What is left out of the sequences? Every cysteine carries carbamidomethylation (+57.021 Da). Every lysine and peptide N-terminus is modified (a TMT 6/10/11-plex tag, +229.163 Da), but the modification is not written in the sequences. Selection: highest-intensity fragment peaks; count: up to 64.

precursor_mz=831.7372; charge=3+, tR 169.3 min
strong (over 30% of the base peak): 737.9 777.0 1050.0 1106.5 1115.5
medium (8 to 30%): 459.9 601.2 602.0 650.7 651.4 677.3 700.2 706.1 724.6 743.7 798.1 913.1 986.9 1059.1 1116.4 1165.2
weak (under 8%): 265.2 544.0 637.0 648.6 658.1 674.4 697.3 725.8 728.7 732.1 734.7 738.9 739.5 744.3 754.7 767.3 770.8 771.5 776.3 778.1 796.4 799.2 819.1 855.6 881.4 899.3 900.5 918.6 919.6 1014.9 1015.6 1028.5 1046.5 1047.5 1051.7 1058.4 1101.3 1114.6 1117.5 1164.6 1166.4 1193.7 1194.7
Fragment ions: 265.2: y2, 459.9: b6++, 544.0: b8++, 601.2: b9++, 650.7: b10++, 677.3: b16+++, 700.2: b17-H2O+++, 706.1: b17+++, 724.6: b11++, 737.9: b18-H2O+++, 743.7: b18+++, 777.0: b19+++, 798.1: b12++, 855.6: b13++, 913.1: b14++, 918.6: b6, 919.6: b6 isotope, 986.9: b15++, 1014.9: b16++, 1015.6: b7, 1028.5: y9-H2O, 1046.5: y9, 1115.5: b18++, 1164.6: b19++, 1193.7: y10
Rank 1: HHAVEDPADVFFDDFGSIVF [firm]
Modifications: only the fixed ones; Calculated monoisotopic mass: 2492.1851 Da; Precursor error: +1.9 ppm; Explained intensity: 59%; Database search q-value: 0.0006; Protein's organism: Paratrimastix pyriformis; Precursor neutral mass: 2492.190 Da

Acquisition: Source organism: Paratrimastix pyriformis. Cleavage enzyme: trypsin. Tandem mass spectra were obtained on Orbitrap Fusion by means of CID fragmentation. Fragment m/z values are accurate only to about 0.5.